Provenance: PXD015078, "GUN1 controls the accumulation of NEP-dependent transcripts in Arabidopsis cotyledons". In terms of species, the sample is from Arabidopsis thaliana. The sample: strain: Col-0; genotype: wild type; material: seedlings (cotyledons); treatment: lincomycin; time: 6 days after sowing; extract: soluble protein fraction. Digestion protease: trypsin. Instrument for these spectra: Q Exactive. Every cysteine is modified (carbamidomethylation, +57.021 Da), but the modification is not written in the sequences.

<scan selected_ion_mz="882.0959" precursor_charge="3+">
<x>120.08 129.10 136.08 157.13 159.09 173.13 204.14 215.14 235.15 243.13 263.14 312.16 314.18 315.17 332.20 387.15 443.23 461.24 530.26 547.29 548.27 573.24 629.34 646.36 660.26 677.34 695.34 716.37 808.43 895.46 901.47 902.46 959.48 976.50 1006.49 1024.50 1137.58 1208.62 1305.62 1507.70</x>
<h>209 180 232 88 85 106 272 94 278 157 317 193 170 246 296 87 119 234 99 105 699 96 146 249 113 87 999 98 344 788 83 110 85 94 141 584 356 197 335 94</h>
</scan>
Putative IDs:
1. VYVGNLSWGVDDMALESLFSEQGK (99%)
Monoisotopic mass: 2643.2527 Da; Precursor mass error: +5.0 ppm; Intensity explained: 91%; Bond coverage: 14 of 23; Observed mass: 2643.266 Da; Order taken from the database: V1-Y2, V3-L6, S7-G9, V10-D12, G23-K24
Assigned peaks:
204.14 → y2
332.20 → y3
461.24 → y4
548.27 → y5
695.34 → y6
808.43 → y7
895.46 → y8
1024.50 → y9
1137.58 → y10
1208.62 → y11
263.14 → b2
646.36 → b6
976.50 → b9
1305.62 → b12
1507.70 → b14
129.10 → y1-18
314.18 → y3-18
315.17 → y3-17
443.23 → y4-18
530.26 → y5-18
1006.49 → y9-18
629.34 → b6-17
716.37 → b7-17
901.47 → b8-18
902.46 → b8-17
235.15 → a2
215.14 → int(LE-28)
243.13 → int(LE)
387.15 → int(GVDD)
120.08 → F immonium
136.08 → Y immonium
159.09 → W immonium